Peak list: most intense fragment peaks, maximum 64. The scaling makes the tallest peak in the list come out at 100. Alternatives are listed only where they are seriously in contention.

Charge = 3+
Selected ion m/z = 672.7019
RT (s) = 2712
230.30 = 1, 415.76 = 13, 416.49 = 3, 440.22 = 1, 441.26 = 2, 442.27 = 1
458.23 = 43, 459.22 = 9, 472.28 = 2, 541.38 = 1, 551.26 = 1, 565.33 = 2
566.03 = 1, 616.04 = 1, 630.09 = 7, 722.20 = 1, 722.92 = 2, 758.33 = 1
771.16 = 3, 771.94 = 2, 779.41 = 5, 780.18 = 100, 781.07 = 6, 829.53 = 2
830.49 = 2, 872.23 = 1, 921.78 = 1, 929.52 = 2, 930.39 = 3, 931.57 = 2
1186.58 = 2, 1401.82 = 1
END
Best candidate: [+229.1629]-AGK[+229.1629]DLWEANDPSVR (high)
Mods: a TMT 6/10/11-plex tag on the N-terminus and a TMT 6/10/11-plex tag on K3 | Theoretical neutral mass: 2015.0842 Da | Error: -0.2 ppm | Matched intensity: 82% | Bonds covered: 5 of 13 | Neutral mass: 2015.084 Da | Residues the ladder does not order: A1-D4, A8-D10, P11-R14
Assigned peaks:
* 458.23 = y4
* 758.33 = y7 +AND
* 1186.58 = y10 +LWE
* 415.76 = b4 2+
* 472.28 = b5 2+ +L
* 565.33 = b6 2+ +W
* 630.09 = b7 2+ +E
* 780.18 = b10 2+ +AND
* 441.26 = y4-NH3
* 771.16 = b10-H2O 2+
* 459.22 = y4 isotope

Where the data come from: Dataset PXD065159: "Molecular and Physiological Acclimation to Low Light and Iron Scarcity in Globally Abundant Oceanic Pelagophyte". Species: Pelagomonas calceolata. Experimental condition: strain: CCMP1756; material: cells; medium: Aquil synthetic seawater; mixed conditions: iron replete, deplete and resupply at high and low light, day and night, plus pooled reference; fraction: 9. Digestion enzyme: trypsin. Instrument = LTQ Orbitrap Velos; fragmentation = CID. Fragment masses are of low resolution, good to about 0.5 m/z.